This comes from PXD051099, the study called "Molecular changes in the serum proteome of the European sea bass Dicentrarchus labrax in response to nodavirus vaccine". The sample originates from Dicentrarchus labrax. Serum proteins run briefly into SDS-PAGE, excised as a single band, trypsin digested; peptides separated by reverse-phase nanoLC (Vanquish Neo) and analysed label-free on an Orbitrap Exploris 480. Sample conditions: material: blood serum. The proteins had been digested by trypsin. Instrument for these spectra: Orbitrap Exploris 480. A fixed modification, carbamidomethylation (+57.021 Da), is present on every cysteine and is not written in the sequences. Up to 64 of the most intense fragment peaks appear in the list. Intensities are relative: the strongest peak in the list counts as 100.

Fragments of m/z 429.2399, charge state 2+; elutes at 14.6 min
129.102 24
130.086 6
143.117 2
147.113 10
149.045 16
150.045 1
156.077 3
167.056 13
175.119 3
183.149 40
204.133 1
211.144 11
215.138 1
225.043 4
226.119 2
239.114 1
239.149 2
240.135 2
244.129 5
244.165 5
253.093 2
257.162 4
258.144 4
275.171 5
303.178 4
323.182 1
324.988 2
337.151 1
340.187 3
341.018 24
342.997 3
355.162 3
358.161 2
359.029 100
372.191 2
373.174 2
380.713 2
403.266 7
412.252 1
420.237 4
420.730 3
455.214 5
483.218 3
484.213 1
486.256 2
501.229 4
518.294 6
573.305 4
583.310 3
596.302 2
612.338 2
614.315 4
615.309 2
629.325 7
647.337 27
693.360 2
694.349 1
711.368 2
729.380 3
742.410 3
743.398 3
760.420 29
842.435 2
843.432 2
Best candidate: PLEDKQK - high
Modified residues: none; Formula: C37H64N10O13; Mass error: -0.2 ppm; Backbone bonds with an ion: 6 of 6; Neutral mass: 856.465 Da
Ions assigned: a2 = 183.149 | y6 = 760.420 | y5 = 647.337 | y1-18 = 129.102 | b2 = 211.144 | y1 = 147.113 | y5-18 = 629.325 | y3 = 403.266 | y1-17 = 130.086 | y4 = 518.294 | y2 = 275.171 | int. DK = 244.129 | b4 = 455.214 | y2-17 = 258.144 | prec-18^2 = 420.237 | y2-18 = 257.162 | int. EDKQ = 501.229 | y6-17 = 743.398 | prec-17^2 = 420.730 | b3 = 340.187 | y6-18 = 742.410 | b5 = 583.310 | int. EDK-18 = 355.162 | int. LEDK = 486.256 | b6-18 = 693.360 | y6^2 = 380.713 | int. LED = 358.161 | b6 = 711.368 | int. DKQ = 372.191 | int. EDK = 373.174